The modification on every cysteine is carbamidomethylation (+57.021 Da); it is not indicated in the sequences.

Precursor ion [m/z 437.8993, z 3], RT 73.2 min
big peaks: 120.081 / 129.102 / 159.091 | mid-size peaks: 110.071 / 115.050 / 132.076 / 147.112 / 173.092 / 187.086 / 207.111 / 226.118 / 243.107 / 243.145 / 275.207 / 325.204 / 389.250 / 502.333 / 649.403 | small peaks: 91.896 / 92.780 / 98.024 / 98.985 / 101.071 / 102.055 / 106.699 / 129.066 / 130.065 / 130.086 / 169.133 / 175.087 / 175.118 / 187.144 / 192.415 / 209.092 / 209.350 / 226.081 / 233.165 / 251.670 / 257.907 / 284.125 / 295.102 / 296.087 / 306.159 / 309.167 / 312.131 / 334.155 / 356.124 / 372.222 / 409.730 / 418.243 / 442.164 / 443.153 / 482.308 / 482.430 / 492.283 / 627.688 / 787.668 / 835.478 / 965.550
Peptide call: NQSFWFINKK 0.99
Modified residues: none | Mass error: -0.8 ppm | Intensity explained: 62% | Protein match: Structural maintenance of chromosomes protein 5 (SMC5, Q8IY18) | Position in protein: 145-154 | Order taken from the database: N1-Q2, S3-F4
Assignments:
101.071	imm(Q)
120.081	imm(F)
129.102	y1-H2O
130.086	y1-NH3
147.112	y1
159.091	imm(W)
226.081	b2-NH3
243.107	b2
243.145	int. NK
251.670	y4^2+
275.207	y2
306.159	int. FW-CO
312.131	b3-H2O
325.204	y5^2+
334.155	int. FW
372.222	y3-NH3
389.250	y3
409.730	y6-NH3^2+
418.243	y6^2+
502.333	y4
649.403	y5
835.478	y6

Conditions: Species of origin: Homo sapiens. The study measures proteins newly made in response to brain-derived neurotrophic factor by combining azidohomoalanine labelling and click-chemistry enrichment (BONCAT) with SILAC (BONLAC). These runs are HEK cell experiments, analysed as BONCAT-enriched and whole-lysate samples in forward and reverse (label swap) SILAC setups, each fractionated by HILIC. The sample: material: cultured cells; fraction: HILIC fraction 11. Digestion of the proteins employed trypsin. Fragment ions were generated by HCD.